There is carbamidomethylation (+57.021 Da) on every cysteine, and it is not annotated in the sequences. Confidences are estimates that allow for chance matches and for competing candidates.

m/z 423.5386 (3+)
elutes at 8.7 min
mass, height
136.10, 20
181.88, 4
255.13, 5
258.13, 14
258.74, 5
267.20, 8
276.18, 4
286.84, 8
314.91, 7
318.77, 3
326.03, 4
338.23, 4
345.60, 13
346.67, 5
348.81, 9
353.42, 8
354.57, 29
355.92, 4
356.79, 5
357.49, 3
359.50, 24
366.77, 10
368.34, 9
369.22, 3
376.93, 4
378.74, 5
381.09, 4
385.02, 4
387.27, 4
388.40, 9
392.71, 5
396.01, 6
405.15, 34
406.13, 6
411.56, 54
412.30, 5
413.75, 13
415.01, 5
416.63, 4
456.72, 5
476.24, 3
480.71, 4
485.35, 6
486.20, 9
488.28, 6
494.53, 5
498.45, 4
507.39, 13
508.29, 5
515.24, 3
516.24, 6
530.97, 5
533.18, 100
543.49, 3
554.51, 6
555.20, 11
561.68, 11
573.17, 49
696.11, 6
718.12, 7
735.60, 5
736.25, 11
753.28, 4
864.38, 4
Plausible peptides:
  KVEESYQEEK [99%]
Calculated mass: 1267.5932 Da
Error: +0.6 ppm
Bonds covered: 6 of 9
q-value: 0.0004
Neutral mass: 1267.594 Da
Peak annotations:
136.10: imm Y
258.13: y2-H2O
267.20: y4^2+
276.18: y2
348.81: y5^2+
405.15: y3
406.13: y3 isotope
456.72: y7^2+
486.20: b4
533.18: y4
555.20: b5-H2O
561.68: b9^2+ or y9-H2O^2+
573.17: b5
736.25: b6
864.38: b7

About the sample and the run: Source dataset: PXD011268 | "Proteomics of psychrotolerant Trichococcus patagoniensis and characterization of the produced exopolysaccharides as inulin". The biological material was derived from Trichococcus patagoniensis. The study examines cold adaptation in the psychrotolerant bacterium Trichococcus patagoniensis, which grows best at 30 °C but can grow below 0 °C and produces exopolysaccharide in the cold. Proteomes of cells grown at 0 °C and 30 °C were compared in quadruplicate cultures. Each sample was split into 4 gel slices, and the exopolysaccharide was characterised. The sample: strain: DSM 18806T; material: cells; treatment: growth at 30 °C; extract: French press lysate, in-gel tryptic digest; fraction: gel slice a. The peptides result from digestion with trypsin. The instrument in this experiment was LTQ Orbitrap; ions were fragmented by CID. Fragment masses are of low resolution, good to about 0.5 m/z.